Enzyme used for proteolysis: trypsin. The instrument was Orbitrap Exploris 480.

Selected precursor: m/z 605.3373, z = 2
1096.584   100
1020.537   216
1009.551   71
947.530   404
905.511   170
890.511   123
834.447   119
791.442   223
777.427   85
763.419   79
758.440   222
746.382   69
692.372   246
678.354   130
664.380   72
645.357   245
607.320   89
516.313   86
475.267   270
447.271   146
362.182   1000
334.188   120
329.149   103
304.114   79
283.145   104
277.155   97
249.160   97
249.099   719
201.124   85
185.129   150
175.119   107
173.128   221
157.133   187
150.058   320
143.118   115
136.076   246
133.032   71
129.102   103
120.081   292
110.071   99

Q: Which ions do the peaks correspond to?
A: 150.058 (y(1) +M), 1096.584 (y(10)), 185.129 (b(2) +IA), 692.372 (b(6)), 791.442 (b(7) +V), 890.511 (b(8) +V), 947.530 (b(9) +G), 157.133 (a(2)), 664.380 (a(6)), 110.071 (H immonium)

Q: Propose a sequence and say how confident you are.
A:
1. IAQELHVVGLM	0.99

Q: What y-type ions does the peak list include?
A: y1 and y10.